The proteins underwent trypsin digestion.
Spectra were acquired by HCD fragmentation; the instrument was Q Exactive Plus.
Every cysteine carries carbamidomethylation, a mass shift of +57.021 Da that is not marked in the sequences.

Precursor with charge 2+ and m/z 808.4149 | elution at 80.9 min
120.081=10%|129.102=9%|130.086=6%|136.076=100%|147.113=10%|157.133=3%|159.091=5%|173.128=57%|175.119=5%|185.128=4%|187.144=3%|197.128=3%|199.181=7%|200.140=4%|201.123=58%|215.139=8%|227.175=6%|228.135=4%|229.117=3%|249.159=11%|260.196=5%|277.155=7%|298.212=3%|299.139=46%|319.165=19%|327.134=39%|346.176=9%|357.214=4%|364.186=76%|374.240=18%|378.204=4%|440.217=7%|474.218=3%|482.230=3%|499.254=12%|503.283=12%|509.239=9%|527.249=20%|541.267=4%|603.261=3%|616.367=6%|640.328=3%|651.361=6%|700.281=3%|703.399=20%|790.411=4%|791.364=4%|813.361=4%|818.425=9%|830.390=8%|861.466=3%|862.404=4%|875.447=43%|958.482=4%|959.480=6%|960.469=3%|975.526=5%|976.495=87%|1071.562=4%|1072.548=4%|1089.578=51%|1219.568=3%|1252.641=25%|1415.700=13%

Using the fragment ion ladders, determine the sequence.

The 2+ precursor ion, m/z 808.4149, has neutral mass 1614.815 Da.

y series, read from the C-terminus, starting from water plus a proton (19.018):
y1 147.113: +128.095 = K
y2 260.196: +113.083 = L/I
y3 374.240: +114.044 = N
y4 503.283: +129.043 = E
y5 616.367: +113.084 = L/I
y6 703.399: +87.032 = S
y7 818.425: +115.026 = D
y8 875.447: +57.022 = G
y9 976.495: +101.048 = T
y10 1089.578: +113.083 = L/I
y11 1252.641: +163.063 = Y
y12 1415.700: +163.059 = Y
Step from the final y ion to the whole peptide (MH+): 200.12 = perhaps L/I + S, or T + V (order unknown)

Take a proton (1.007) as the start and read the b series from the N-terminus:
b2 201.123: +200.116 = perhaps L/I + S, or T + V (order unknown)
b3 364.186: +163.063 = Y
b4 527.249: +163.063 = Y
b5 640.328: +113.079 = L/I

That gives <gap 200.116>YYLTGDSLENLK; these steps do not settle the rest. Any L could be I.

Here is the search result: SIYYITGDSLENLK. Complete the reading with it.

The gap of 200.116 is SI, calculated 200.116.
Whole peptide: calculated 1614.814 Da, measured 1614.815.

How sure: very high
Fragment ions: 129.102 y1-H2O, 130.086 y1-NH3, 136.076 imm(Y), 147.113 y1, 173.128 a2, 187.144 int IT-CO, 197.128 int IT-H2O, 200.140 int NL-CO, 201.123 b2, 215.139 int IT, 228.135 int NL, 249.159 int IY-CO, 260.196 y2, 277.155 int IY, 299.139 int YY-CO, 327.134 int YY, 346.176 b3-H2O, 357.214 y3-NH3, 364.186 b3, 374.240 y3, 378.204 int YIT, 440.217 int IYY, 499.254 a4, 503.283 y4, 509.239 b4-H2O, 527.249 b4, 541.267 int YYIT, 616.367 y5, 640.328 b5, 703.399 y6, 818.425 y7, 875.447 y8, 958.482 y9-H2O, 976.495 y9, 1071.562 y10-H2O, 1072.548 y10-NH3, 1089.578 y10, 1252.641 y11, 1415.700 y12